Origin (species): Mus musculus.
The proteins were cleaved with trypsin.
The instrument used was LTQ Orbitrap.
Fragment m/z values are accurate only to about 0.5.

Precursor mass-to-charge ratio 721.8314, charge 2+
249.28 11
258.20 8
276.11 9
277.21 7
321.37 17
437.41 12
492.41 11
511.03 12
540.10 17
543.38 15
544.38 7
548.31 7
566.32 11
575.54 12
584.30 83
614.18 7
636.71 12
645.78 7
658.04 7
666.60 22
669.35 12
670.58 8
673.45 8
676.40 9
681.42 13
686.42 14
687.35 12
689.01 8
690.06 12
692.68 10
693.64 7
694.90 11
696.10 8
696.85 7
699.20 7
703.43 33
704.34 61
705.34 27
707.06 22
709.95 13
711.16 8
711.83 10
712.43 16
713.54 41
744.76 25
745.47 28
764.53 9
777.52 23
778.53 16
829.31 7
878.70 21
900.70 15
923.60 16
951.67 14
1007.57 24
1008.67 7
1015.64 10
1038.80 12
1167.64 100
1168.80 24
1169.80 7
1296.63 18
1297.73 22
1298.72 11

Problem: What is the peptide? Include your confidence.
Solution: {"SALRDAYC(pam)SEEK": 0.90}

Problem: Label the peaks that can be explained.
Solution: y4 at 492.41, b5 at 543.38, b5 isotope at 544.38, b10++ at 584.30, b7 at 777.52, y6 at 829.31, a8 at 923.60, b8 at 951.67, y8 at 1015.64, b10 at 1167.64, b10 isotope at 1168.80, b11 at 1296.63

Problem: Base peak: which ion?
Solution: m/z 1167.64 is b10: the first 10 residues (SALRDAYCSE), charge 1+.

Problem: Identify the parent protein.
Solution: Microtubule-associated protein 1B (Map1b, P14873), residues 1217 to 1228.

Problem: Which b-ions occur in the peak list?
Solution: b5, b7, b8, b10 and b11.